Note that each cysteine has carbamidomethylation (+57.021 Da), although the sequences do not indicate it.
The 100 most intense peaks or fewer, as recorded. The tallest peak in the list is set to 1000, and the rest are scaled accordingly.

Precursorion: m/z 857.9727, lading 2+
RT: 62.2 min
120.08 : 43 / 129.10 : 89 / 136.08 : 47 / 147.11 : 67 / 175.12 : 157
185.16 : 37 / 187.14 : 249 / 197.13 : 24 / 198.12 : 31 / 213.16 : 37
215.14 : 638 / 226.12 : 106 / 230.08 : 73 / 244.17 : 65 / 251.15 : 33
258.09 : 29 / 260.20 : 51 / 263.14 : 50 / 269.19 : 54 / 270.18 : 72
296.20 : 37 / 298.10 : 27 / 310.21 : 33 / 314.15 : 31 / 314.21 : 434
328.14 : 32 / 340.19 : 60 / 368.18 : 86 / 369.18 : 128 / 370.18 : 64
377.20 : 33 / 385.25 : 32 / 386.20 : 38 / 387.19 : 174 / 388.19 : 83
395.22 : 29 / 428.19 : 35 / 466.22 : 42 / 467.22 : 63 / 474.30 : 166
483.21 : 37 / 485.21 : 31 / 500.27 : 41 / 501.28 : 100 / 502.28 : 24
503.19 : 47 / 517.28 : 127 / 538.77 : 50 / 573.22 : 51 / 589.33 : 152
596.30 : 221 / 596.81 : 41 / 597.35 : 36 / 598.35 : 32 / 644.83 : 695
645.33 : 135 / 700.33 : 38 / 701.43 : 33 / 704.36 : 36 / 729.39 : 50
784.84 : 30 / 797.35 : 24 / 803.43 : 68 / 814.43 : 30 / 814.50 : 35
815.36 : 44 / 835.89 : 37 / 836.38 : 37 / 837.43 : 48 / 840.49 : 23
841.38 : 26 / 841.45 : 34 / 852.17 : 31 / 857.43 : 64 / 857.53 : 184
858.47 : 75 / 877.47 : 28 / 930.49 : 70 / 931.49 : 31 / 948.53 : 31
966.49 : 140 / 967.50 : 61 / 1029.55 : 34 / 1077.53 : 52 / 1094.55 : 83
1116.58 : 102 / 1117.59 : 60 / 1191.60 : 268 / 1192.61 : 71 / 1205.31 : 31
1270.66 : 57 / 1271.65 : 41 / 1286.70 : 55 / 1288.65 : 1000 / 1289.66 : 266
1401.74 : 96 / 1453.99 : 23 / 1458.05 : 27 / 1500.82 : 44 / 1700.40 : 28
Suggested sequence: TLVLPPQYVDDVISR
Reliability: 0.99
PTMs: none | Chemical formula: C78H127N19O24 | Calculated monoisotopic mass: 1713.9301 Da | Error: +0.4 ppm | Matched intensity: 61% | Protein: Mediator of RNA polymerase II transcription subunit 27 (MED27, Q6P2C8) | Protein positions: 154-168 | Neutral mass: 1713.931 Da
Fragment assignments:
m/z 136.08: immonium Y
m/z 175.12: y1
m/z 185.16: int(LV-CO)
m/z 187.14: a2
m/z 197.13: b2-H2O
m/z 198.12: int(PQ-CO)
m/z 213.16: int(LV)
m/z 215.14: b2
m/z 226.12: int(PQ)
m/z 263.14: int(YV)
m/z 296.20: b3-H2O
m/z 310.21: int(VLP)
m/z 314.21: b3
m/z 474.30: y4
m/z 538.77: y9-H2O^2
m/z 589.33: y5
m/z 596.30: y10^2
m/z 596.81: y10^2 13C
m/z 644.83: y11^2
m/z 645.33: y11^2 13C
m/z 700.33: int(PPQYVD)
m/z 704.36: y6
m/z 803.43: y7
m/z 966.49: y8
m/z 967.50: y8 13C
m/z 1077.53: y9-NH3
m/z 1094.55: y9
m/z 1191.60: y10
m/z 1192.61: y10 13C
m/z 1288.65: y11
m/z 1289.66: y11 13C
m/z 1401.74: y12

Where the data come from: Sample origin: Homo sapiens. How were the ions fragmented? By HCD.